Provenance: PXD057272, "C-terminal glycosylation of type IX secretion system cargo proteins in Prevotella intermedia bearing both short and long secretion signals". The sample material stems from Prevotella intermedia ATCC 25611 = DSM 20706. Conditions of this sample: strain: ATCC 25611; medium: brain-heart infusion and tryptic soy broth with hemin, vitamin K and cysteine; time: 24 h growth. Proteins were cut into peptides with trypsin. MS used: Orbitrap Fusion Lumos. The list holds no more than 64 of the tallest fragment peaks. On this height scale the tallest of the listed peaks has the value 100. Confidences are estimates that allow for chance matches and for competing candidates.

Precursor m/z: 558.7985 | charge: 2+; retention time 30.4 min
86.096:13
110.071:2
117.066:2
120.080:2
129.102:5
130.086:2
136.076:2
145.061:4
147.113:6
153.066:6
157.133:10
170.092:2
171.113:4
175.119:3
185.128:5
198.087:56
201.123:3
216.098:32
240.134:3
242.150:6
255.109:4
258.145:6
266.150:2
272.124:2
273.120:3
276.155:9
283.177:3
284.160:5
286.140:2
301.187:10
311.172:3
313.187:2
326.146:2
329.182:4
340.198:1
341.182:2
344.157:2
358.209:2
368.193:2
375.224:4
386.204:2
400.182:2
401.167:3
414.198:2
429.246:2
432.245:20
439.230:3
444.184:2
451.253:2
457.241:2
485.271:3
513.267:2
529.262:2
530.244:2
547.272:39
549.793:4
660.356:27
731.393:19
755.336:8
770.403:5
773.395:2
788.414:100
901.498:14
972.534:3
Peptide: GSALGALN[+0.9840]GVEK
Estimated probability: 99%
Elemental formula: C47H81N13O18 | Calculated monoisotopic mass: 1115.5823 Da | Cleavages seen: 10 of 11 | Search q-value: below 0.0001 | From protein: Elongation factor Tu (tuf, A0A2G9IHV0) | Position in protein: 174-185 | Species: Prevotella intermedia | Observed mass: 1115.582 Da
Annotated peaks:
86.096:13 imm. L/I
110.071:2 unknown
117.066:2 a2
120.080:2 unknown
129.102:5 y1-18
130.086:2 y1-17
136.076:2 unknown
145.061:4 b2
147.113:6 y1
153.066:6 unknown
157.133:10 AL-28 internal
170.092:2 unknown
171.113:4 LG internal
175.119:3 unknown
185.128:5 AL internal
198.087:56 b3-18
201.123:3 unknown
216.098:32 b3
240.134:3 unknown
242.150:6 ALG internal
255.109:4 unknown
258.145:6 y2-18
266.150:2 unknown
272.124:2 N[+0.9840]GV internal
273.120:3 unknown
276.155:9 y2
283.177:3 unknown
284.160:5 unknown
286.140:2 LN[+0.9840]G internal
301.187:10 a4
311.172:3 b4-18
313.187:2 ALGA internal
326.146:2 unknown
329.182:4 b4
340.198:1 unknown
341.182:2 unknown
344.157:2 unknown
358.209:2 a5
368.193:2 b5-18
375.224:4 y3
386.204:2 b5
400.182:2 unknown
401.167:3 N[+0.9840]GVE internal
414.198:2 unknown
429.246:2 a6
432.245:20 y4
439.230:3 b6-18
444.184:2 unknown
451.253:2 y9(2+)
457.241:2 b6
485.271:3 unknown
513.267:2 unknown
529.262:2 y5-18
530.244:2 y5-17
547.272:39 y5
549.793:4 prec-18(2+)
660.356:27 y6
731.393:19 y7
755.336:8 unknown
770.403:5 y8-18
773.395:2 unknown
788.414:100 y8
901.498:14 y9
972.534:3 y10